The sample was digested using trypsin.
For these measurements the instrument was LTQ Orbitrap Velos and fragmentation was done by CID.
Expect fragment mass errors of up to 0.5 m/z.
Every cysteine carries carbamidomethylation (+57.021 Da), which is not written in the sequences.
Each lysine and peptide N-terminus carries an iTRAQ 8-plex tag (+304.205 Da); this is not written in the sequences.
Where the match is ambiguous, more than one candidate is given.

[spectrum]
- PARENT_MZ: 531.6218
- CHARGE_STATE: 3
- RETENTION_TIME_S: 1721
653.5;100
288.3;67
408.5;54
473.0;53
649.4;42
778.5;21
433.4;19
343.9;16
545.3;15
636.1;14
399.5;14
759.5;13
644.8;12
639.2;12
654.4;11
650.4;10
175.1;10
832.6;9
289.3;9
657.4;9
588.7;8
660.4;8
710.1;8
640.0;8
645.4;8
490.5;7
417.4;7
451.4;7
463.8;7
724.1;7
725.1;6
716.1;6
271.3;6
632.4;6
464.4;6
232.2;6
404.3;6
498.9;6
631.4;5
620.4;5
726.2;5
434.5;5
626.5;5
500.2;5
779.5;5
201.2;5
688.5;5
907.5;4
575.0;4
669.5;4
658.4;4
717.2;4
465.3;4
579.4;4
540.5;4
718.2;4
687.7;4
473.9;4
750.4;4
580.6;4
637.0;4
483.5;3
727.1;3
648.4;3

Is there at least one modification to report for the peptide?
No modification to report.

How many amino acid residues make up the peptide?
Residues: 10.

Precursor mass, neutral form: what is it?
1591.844 Da; that is (m/z − 1.00728) times 3.

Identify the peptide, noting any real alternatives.
QTDEERLELR
Reliability: 0.99
Competing matches: none close

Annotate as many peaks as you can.
175.1 y1, 271.3 y2-NH3, 288.3 y2, 343.9 y5^2+, 399.5 y6-H2O^2+, 408.5 y6^2+, 417.4 y3, 433.4 b1, 434.5 b1 13C, 473.0 y7^2+, 588.7 b7^2+, 631.4 b3-H2O, 632.4 b3-NH3, 649.4 b3, 650.4 b3 13C, 653.5 b8^2+, 710.1 b9^2+, 778.5 b4, 779.5 b4 13C, 907.5 b5

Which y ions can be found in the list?
y1, y2, y3, y5, y6 and y7.

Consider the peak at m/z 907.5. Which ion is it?
The ion at m/z 907.5 is b5, corresponding to the first 5 residues (QTDEE), charge 1+.